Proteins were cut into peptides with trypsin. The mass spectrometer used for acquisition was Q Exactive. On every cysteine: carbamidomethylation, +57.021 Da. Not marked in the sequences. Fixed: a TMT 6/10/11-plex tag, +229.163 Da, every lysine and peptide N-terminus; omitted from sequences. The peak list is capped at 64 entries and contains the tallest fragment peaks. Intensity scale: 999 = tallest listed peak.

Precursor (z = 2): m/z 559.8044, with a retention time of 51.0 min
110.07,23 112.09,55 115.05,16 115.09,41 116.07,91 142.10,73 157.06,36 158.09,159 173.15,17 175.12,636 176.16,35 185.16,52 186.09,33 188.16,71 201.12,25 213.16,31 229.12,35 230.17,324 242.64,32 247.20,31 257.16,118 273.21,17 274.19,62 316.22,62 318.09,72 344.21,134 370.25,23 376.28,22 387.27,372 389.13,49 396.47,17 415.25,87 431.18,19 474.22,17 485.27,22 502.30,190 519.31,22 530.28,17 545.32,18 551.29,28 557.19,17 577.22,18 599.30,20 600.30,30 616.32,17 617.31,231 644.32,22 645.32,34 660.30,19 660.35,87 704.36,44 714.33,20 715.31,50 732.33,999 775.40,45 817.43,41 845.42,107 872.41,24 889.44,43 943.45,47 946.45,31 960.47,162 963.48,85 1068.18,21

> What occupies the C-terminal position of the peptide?
The residue is arginine (R).

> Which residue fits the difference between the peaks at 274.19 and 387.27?
The step is 113.08; leucine or isoleucine (L/I) has residue mass 113.08 and matches it.

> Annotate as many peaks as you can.
112.09 = immonium R-NH3; 158.09 = y1-NH3; 175.12 = y1; 185.16 = internal IV-CO; 201.12 = internal DI-CO; 213.16 = internal IV; 229.12 = internal DI; 230.17 = whole tag; 257.16 = y2-NH3; 274.19 = y2; 316.22 = a1; 318.09 = internal SN[Deamidated]D; 344.21 = b1; 370.25 = y3-NH3; 387.27 = y3; 389.13 = internal ASN[Deamidated]D; 415.25 = b2; 431.18 = internal SN[Deamidated]DI; 485.27 = y4-NH3; 502.30 = y4; 551.29 = prec-NH3 2+; 599.30 = b4-H2O; 600.30 = y5-NH3; 617.31 = b4; 704.36 = y6; 714.33 = b5-H2O; 715.31 = b5-NH3; 732.33 = b5; 775.40 = y7; 817.43 = a6; 845.42 = b6

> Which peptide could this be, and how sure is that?
NASN[Deamidated]DIVR (confidence 0.99)

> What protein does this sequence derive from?
26S proteasome non-ATPase regulatory subunit 1 (PSMD1, Q99460), residues 467 to 474.

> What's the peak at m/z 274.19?
m/z 274.19 is identified as y2, representing the last 2 residues (VR), charge 1+.

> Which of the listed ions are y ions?
y1, y2, y3, y4, y6 and y7.

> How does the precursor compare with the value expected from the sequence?
The error is +1.1 ppm, given a calculated m/z of 559.8038.